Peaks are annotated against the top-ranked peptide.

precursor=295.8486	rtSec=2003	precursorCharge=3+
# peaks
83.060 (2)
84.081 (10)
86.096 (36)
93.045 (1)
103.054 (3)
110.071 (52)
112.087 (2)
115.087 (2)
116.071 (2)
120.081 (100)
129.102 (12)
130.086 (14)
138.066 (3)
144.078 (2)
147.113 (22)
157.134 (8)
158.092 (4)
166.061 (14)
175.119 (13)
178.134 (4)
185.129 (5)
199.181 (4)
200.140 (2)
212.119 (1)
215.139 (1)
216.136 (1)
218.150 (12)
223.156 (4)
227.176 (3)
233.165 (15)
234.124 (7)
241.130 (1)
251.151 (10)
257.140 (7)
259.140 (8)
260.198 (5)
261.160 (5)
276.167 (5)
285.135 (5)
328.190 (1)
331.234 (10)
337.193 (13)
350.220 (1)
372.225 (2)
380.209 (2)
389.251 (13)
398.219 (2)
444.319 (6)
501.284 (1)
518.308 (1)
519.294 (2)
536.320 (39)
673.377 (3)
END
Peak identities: imm F at 120.081, imm H at 110.071, y4 at 536.320, imm L/I at 86.096, int(FL-28) at 233.165, y5^2 at 337.193, y3 at 389.251, y1 at 175.119, int(IH) at 251.151, y2-17 at 259.140, int(HF-28) at 257.140, y2 at 276.167, int(HF) at 285.135, int(FL) at 261.160, y1-17 at 158.092, int(IH-28) at 223.156, y5 at 673.377, y4-17 at 519.294, y3-17 at 372.225, imm R-17 at 112.087, int(IHF) at 398.219, y4-18 at 518.308, b3 at 350.220, int(LT) at 215.139, y5-18^2 at 328.190
First choice: VIHFLTR (99%)
Modified residues: none; Elemental formula: C42H68N12O9; Share of listed intensity explained: 69%; Bonds covered: 5 of 6; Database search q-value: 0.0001; Taxon: Toxoplasma gondii; Measured neutral mass: 884.524 Da

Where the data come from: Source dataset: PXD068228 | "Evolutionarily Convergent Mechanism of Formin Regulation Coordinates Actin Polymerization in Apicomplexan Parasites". The specimen is from Toxoplasma gondii ME49. Recorded for this sample: strain: ME49; extract: in-gel tryptic digest. The protease used was trypsin. Measured on Orbitrap Eclipse.